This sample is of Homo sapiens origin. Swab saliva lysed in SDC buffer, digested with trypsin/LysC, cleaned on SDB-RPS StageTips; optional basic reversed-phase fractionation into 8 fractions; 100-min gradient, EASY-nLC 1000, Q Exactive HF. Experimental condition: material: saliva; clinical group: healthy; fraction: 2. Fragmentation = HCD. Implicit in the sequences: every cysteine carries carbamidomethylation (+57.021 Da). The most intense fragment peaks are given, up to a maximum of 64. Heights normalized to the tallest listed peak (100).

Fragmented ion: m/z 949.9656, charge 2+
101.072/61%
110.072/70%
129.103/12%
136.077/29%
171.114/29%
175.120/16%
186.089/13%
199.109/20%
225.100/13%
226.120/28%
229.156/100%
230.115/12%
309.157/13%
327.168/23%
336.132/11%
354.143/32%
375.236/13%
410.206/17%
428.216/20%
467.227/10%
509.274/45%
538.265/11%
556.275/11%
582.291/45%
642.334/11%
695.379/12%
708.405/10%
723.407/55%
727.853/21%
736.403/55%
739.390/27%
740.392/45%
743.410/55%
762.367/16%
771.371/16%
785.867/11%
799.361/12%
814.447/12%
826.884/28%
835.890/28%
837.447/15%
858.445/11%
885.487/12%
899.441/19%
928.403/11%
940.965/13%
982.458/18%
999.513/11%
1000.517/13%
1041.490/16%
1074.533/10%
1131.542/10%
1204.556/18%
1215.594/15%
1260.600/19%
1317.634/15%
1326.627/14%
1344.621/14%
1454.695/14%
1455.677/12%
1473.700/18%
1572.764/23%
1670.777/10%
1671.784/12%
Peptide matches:
1. TPQTQQDELYIHSEPL	high
PTMs: none | Monoisotopic mass: 1897.9058 Da | Precursor error: +5.7 ppm | Matched intensity: 62% | Cleavages seen: 14 of 15 | Protein: Aldehyde dehydrogenase, dimeric NADP-preferring (ALDH3A1, P30838) | Protein positions: 90-105 | Order taken from the database: P15-L16
Annotated peaks: 229.156 y2, 582.291 y5, 695.379 y6, 858.445 y7, 1215.594 y10, 1572.764 y13, 899.441 y15(2+), 199.109 b2, 327.168 b3, 428.216 b4, 556.275 b5, 799.361 b7, 928.403 b8, 1041.490 b9, 1204.556 b10, 1317.634 b11, 1454.695 b12, 727.853 b12(2+), 771.371 b13(2+), 1670.777 b14, 835.890 b14(2+), 1326.627 y11-17, 309.157 b3-18, 410.206 b4-18, 538.265 b5-18, 762.367 b13-18(2+), 826.884 b14-18(2+), 171.114 a2, 940.965 precursor-18(2+), 225.100 internal HS, 226.120 internal PQ, 230.115 internal QT, 336.132 internal HSE-18, 354.143 internal HSE, 467.227 internal IHSE, 101.072 immonium Q, 110.072 immonium H, 136.077 immonium Y, 1671.784 b14 M+1